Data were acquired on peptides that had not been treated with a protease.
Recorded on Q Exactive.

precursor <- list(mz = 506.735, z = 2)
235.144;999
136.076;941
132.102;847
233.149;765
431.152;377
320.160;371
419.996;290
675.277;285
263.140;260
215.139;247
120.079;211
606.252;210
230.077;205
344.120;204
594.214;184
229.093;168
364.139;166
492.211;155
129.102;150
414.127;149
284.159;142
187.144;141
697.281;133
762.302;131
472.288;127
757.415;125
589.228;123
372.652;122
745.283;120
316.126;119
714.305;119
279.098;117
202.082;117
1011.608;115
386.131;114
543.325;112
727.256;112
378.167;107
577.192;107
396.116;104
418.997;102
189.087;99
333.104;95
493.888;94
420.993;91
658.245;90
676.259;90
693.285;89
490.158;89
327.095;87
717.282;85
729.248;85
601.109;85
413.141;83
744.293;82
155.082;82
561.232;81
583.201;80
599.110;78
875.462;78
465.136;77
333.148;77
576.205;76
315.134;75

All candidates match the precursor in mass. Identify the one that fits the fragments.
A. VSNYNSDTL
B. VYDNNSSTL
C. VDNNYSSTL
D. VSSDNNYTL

Select B (VYDNNSSTL). b and y ions matched in the spectrum: 2 for A, 7 for B, 4 for C and 2 for D.

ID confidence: 99%
Assigned peaks:
235.144,a2+
136.076,immonium Y
132.102,y1+
233.149,y2+
431.152,int(DNNS)
675.277,b6-H2O+
263.140,b2+
215.139,y2-H2O+
606.252,b5+
230.077,int(DN)
344.120,int(DNN)
229.093,int(NN)
492.211,b4+
762.302,b7-H2O+
589.228,b5-NH3+
316.126,int(NNS)
279.098,int(YD)
202.082,int(NS)
378.167,b3+
189.087,int(ST)
676.259,b6-NH3+
693.285,b6+